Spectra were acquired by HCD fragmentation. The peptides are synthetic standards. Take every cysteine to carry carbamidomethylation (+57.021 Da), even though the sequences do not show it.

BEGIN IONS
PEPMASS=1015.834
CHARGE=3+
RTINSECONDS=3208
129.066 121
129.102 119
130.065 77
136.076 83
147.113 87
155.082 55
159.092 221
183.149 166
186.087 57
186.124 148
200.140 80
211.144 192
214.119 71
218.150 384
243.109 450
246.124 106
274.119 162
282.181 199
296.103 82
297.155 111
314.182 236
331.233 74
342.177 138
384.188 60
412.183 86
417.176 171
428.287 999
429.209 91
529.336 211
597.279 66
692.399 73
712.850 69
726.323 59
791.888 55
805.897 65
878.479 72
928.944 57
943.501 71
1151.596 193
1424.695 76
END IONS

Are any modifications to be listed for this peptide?
No, none.

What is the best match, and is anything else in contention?
- GANVSWEPGFDGGYLQRFSVWYTPLAK: 99%

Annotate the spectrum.
129.066 → b2
129.102 → y1-H2O
136.076 → imm. Y
147.113 → y1
155.082 → PG internal
159.092 → imm. W
183.149 → PL-CO internal
186.087 → AN internal
186.124 → NV-CO internal
200.140 → y2-H2O
211.144 → PL internal
214.119 → NV internal
218.150 → y2
243.109 → b3
246.124 → SW-CO internal
274.119 → SW internal
282.181 → PLA internal
314.182 → a4
331.233 → y3
342.177 → b4
412.183 → b5-NH3
417.176 → PGFD internal
428.287 → y4
429.209 → b5
529.336 → y5
597.279 → b6-H2O
692.399 → y6
726.323 → b7-H2O
878.479 → y7
943.501 → y16^2+
1151.596 → y20^2+

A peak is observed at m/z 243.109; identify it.
The peak at m/z 243.109 belongs to b3, i.e. the first 3 residues (GAN), charge 1+.

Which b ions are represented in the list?
b2, b3, b4 and b5.

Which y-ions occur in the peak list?
y1, y2, y3, y4, y5, y6, y7, y16 and y20.